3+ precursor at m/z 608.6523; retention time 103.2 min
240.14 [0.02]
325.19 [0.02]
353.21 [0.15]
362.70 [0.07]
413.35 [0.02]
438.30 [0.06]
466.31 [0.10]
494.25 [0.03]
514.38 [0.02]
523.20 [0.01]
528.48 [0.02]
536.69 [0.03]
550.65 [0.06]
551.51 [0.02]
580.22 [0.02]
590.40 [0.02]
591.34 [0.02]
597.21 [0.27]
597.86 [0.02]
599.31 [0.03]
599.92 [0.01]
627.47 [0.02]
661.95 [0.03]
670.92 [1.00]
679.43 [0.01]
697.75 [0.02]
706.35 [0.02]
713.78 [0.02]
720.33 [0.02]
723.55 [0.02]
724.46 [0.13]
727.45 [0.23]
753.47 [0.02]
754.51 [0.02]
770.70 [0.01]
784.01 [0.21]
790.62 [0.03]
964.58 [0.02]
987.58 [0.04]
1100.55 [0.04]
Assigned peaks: y(7)++ 362.70, b(7)++ 494.25, y(5) 514.38, b(9)-H2O++ 590.40, y(7) 724.46, b(7) 987.58, b(8) 1100.55
Suggested sequence: K[Label:13C(6)15N(2)]FEWMEQLPLTSNGK[Label:13C(6)15N(2)], almost certain, 99%
Elemental formula: C70[13C]12H126N16[15N]4O24S; Calculated mass: 1822.9259 Da; Precursor error: +5.0 ppm; Bond coverage: 3 of 14; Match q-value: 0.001; Organism: Staphylococcus aureus; Observed mass: 1822.935 Da

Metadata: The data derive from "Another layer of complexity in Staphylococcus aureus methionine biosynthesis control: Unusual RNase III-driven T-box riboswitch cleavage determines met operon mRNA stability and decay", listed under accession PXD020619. The sample originates from Staphylococcus aureus subsp. aureus str. Newman. The study examines how a T-box riboswitch and RNase III/RNase J-mediated RNA decay control the methionine biosynthesis operon metICFE-mdh in Staphylococcus aureus. For proteomics, bacteria grown in chemically defined medium without methionine were given methionine and sampled over time, both for label-free protein quantification and for protein half-life determination by a SILAC-style heavy/light arginine and lysine medium switch. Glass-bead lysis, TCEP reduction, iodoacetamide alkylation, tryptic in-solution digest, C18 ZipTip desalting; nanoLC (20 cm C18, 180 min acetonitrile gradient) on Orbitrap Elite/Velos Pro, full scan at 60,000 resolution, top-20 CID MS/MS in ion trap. The protease here was trypsin. Fragmentation was carried out by CID. The fragment scans are low resolution (about ±0.5 m/z).